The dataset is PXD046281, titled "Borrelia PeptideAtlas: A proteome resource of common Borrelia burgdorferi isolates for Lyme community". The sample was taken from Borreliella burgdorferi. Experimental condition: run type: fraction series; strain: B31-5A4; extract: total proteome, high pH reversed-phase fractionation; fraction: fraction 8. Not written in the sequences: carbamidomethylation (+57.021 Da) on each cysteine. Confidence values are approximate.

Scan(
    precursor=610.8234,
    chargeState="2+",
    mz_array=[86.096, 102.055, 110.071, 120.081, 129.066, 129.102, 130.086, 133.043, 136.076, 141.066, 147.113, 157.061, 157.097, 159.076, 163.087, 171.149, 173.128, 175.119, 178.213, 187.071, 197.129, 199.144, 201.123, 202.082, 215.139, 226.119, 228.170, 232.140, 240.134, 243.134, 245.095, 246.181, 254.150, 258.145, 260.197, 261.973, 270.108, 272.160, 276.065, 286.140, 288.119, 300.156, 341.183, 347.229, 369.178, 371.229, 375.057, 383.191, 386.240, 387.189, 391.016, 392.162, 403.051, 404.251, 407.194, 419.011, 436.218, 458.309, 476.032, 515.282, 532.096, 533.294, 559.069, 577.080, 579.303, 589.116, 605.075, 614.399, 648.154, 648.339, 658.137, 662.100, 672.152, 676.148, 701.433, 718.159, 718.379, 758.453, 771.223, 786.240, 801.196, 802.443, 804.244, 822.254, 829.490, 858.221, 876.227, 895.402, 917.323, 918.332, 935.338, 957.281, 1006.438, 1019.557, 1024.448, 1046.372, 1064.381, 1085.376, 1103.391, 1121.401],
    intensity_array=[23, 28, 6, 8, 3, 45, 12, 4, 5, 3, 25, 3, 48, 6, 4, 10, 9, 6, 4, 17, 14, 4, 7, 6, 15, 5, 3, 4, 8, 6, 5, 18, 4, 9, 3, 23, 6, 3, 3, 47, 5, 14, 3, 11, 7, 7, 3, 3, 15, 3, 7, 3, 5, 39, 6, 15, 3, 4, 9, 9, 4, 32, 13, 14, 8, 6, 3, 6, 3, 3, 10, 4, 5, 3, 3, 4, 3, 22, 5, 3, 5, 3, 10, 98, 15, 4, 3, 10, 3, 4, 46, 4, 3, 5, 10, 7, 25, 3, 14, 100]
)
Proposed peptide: unassigned
Observed mass: 1219.632 Da